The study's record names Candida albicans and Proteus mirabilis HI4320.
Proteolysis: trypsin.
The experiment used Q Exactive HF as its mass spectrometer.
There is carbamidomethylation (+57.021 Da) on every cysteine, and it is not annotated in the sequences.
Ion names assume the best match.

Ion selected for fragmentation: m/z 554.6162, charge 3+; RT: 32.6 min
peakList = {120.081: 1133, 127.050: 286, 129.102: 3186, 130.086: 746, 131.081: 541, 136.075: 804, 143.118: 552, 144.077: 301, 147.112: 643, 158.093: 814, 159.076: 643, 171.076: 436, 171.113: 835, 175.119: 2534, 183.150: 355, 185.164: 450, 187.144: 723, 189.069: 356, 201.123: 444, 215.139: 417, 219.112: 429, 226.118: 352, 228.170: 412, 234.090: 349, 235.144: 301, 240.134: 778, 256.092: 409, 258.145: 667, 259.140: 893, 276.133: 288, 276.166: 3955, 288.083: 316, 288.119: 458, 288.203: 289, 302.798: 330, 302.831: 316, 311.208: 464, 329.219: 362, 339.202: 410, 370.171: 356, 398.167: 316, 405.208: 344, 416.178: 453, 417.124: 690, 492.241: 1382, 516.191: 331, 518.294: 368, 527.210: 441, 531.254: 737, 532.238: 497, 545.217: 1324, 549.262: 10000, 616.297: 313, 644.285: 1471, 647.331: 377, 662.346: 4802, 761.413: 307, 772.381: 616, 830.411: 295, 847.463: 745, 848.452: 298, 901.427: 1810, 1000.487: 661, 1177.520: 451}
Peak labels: a2+ 143.118, y1-NH3+ 158.093, b2+ 171.113, y1+ 175.119, internal VK 228.170, b3-H2O+ 240.134, b3+ 258.145, y2-NH3+ 259.140, y2+ 276.166, internal N[Deamidated]GD 288.083, b4-H2O+ 339.202, y3+ 405.208, internal KN[Deamidated]GD 416.178, internal N[Deamidated]GDE 417.124, y4+ 492.241, y5-H2O+ 531.254, y5-NH3+ 532.238, y5+ 549.262, y6+ 662.346, y7+ 761.413, b8+ 772.381, b9+ 901.427, b10+ 1000.487
Potential peptides:
  IGSVKN[Deamidated]GDEVIGSETR: very high, 98%
PTMs: deamidation on N6; Chemical formula: C68H116N20O28; Calculated mass: 1660.8268 Da; Precursor mass error: -0.0 ppm; Backbone bonds with an ion: 10 of 15; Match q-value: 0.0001; Source protein: Protein RecA (recA, B4EUV6); Observed mass: 1660.827 Da; Order taken from the database: I1-G2, V4-D8